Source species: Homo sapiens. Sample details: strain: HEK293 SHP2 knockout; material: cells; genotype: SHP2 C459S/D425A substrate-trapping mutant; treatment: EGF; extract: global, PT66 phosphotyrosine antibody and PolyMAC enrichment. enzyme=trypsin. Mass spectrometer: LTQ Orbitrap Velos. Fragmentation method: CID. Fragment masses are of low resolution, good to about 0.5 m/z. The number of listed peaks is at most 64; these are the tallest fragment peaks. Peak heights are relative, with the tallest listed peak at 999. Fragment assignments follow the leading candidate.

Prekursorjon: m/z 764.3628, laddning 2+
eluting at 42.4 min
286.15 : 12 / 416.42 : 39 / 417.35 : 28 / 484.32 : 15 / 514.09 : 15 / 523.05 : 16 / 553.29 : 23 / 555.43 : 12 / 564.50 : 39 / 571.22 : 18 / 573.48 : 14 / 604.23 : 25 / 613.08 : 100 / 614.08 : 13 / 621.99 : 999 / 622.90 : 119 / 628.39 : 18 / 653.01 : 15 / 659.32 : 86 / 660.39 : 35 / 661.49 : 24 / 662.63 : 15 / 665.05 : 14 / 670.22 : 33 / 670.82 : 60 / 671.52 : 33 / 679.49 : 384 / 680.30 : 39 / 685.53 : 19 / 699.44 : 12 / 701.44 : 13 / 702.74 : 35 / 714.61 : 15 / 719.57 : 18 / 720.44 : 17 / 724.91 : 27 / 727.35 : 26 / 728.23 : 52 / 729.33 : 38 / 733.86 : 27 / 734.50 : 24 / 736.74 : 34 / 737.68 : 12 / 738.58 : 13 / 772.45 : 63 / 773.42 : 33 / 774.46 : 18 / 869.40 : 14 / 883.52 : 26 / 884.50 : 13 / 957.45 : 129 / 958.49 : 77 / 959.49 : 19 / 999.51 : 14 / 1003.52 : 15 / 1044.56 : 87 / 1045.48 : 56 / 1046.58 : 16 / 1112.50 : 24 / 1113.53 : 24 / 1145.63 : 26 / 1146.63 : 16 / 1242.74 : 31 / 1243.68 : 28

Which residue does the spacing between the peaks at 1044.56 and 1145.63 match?
The gap is 101.07, which matches threonine (T), residue mass 101.05.

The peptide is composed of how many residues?
It has 14 residues.

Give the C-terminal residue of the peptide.
Arginine, i.e. R.

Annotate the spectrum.
y4 416.42; y5 659.32; y6 772.45; y8 957.45; y9 1044.56; y10 1145.63; y11 1242.74; y11(2+) 621.99; y12(2+) 679.49; b10 1112.50; y7-NH3 883.52; y11-H2O(2+) 613.08; b6-H2O 553.29; y5 13C 660.39; y6 13C 773.42; y7-NH3 13C 884.50; y8 13C 958.49; y9 13C 1045.48; y10 13C 1146.63; y11 13C 1243.68

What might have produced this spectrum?
AVDPTSGQLY(+79.97)GLAR
Estimated probability: 0.99